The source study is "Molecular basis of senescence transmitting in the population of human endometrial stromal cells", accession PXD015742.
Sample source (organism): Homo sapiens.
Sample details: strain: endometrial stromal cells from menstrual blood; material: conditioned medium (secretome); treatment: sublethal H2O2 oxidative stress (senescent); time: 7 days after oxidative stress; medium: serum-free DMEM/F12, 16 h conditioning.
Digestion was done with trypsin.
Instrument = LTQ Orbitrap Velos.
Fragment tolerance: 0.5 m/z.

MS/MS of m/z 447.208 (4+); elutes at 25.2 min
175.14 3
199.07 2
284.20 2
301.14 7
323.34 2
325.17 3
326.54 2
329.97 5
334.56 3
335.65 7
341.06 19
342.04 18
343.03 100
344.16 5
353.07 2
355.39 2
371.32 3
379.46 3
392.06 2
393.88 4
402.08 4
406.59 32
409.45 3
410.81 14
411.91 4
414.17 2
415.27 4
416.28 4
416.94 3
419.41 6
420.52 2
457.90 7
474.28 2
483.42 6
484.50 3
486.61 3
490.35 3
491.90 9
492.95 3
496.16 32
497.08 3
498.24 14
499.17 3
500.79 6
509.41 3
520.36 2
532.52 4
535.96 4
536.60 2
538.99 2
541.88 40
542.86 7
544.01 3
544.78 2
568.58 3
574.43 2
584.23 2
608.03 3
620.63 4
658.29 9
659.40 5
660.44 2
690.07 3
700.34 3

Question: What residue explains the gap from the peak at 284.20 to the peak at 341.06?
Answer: Here the gap is 56.86, a match for glycine (G) with its residue mass of 57.02.

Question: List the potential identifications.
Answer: LVAGEMGQNEPDQGGQR 99%

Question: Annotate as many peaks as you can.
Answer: 175.14 (y1 +R) | 284.20 (b3 +LVA) | 341.06 (b4 +G) | 658.29 (b7 +EMG) | 491.90 (y9-H2O^2) | 659.40 (b7 M+1)

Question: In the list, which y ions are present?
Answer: y1.

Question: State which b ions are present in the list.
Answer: b3, b4 and b7.

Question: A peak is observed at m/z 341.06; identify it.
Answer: That peak, m/z 341.06, is b4: the first 4 residues (LVAG), charge 1+.

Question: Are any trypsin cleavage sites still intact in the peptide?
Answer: There are none.